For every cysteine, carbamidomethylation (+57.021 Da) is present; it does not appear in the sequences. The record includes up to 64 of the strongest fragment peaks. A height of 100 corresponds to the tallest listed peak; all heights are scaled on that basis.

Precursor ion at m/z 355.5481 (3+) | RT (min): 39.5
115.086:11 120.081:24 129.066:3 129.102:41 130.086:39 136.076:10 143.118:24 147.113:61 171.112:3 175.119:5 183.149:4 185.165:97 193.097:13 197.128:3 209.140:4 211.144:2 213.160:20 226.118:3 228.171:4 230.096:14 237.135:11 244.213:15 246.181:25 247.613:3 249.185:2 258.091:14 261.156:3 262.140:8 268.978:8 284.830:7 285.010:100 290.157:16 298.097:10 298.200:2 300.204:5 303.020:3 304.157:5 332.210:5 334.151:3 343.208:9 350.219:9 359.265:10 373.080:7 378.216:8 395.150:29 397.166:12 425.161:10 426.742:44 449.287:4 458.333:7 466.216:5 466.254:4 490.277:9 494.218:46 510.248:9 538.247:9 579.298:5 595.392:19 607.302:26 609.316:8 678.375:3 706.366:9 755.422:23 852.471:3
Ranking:
1. VLPCHVIVK (99%)
PTMs: only the fixed ones | Molecular formula: C49H85N13O11S | Intensity explained: 65% | Cleavages seen: 7 of 8 | From protein: DNA/RNA-binding protein Alba-like domain-containing protein (EHI_006070, C4M2P1) | Protein positions: 77-85 | Measured neutral mass: 1063.622 Da | Residues whose order the peaks leave open: V1-L2
Interpreted peaks: 129.102 = y1-H2O, 130.086 = y1-NH3, 147.113 = y1, 183.149 = internal LP-CO, 185.165 = a2, 209.140 = internal HV-CO, 211.144 = internal LP, 213.160 = b2, 228.171 = y2-H2O, 230.096 = internal PC-CO, 237.135 = internal HV, 246.181 = y2, 258.091 = internal PC, 284.830 = y7+++, 298.097 = internal CH, 298.200 = y5++, 304.157 = b5++, 350.219 = internal HVI, 359.265 = y3, 378.216 = y6++, 395.150 = internal PCH, 397.166 = internal CHV, 426.742 = y7++, 449.287 = internal HVIV, 458.333 = y4, 494.218 = internal PCHV, 510.248 = internal CHVI, 595.392 = y5, 607.302 = b5, 678.375 = a6, 706.366 = b6, 755.422 = y6, 852.471 = y7

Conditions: This sample is of Entamoeba histolytica HM-1:IMSS origin. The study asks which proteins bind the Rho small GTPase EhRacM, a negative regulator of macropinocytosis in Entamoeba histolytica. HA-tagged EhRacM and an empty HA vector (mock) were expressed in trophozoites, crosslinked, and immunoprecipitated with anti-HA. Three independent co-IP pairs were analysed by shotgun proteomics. The sample: strain: HM-1:IMSS; material: trophozoites; genotype: HA-EhRacM overexpression; treatment: DSP crosslinking; medium: BIS medium; extract: anti-HA co-immunoprecipitation eluate. enzyme=trypsin. Measured on Orbitrap Fusion Lumos.